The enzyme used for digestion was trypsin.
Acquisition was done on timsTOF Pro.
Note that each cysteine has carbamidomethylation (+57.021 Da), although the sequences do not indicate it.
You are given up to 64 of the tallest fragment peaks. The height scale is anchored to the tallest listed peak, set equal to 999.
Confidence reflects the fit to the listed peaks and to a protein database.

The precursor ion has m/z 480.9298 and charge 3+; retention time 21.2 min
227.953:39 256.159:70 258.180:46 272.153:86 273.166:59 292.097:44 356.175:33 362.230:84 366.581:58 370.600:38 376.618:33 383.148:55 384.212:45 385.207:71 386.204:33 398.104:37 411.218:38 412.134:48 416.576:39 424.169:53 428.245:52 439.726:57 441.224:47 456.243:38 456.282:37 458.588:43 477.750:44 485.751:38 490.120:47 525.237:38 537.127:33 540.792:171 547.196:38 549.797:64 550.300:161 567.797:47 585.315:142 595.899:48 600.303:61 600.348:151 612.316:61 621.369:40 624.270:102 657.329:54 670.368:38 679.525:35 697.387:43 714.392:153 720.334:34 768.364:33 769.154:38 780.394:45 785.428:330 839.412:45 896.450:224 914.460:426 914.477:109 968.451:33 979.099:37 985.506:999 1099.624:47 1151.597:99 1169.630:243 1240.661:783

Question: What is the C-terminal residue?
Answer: Lysine [K].

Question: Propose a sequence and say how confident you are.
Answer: SLAALAEANTHSKK [0.99]

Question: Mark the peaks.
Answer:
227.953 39 unknown
256.159 70 unknown
258.180 46 y(2)-NH3
272.153 86 unknown
273.166 59 unknown
292.097 44 unknown
356.175 33 unknown
362.230 84 unknown
366.581 58 unknown
370.600 38 unknown
376.618 33 unknown
383.148 55 unknown
384.212 45 y(7)-H2O++
385.207 71 ALAE internal
386.204 33 unknown
398.104 37 unknown
411.218 38 unknown
412.134 48 unknown
416.576 39 unknown
424.169 53 unknown
428.245 52 unknown
439.726 57 unknown
441.224 47 unknown
456.243 38 unknown
456.282 37 b(5)
458.588 43 unknown
477.750 44 unknown
485.751 38 unknown
490.120 47 unknown
525.237 38 unknown
537.127 33 unknown
540.792 171 y(10)-H2O++
547.196 38 unknown
549.797 64 y(10)++
550.300 161 unknown
567.797 47 unknown
585.315 142 y(11)++
595.899 48 unknown
600.303 61 unknown
600.348 151 y(5)
612.316 61 y(12)-NH3++
621.369 40 unknown
624.270 102 unknown
657.329 54 unknown
670.368 38 unknown
679.525 35 unknown
697.387 43 unknown
714.392 153 y(6)
720.334 34 unknown
768.364 33 unknown
769.154 38 unknown
780.394 45 unknown
785.428 330 y(7)
839.412 45 unknown
896.450 224 y(8)-H2O
914.460 426 unknown
914.477 109 y(8)
968.451 33 unknown
979.099 37 unknown
985.506 999 y(9)
1099.624 47 unknown
1151.597 99 unknown
1169.630 243 y(11)
1240.661 783 y(12)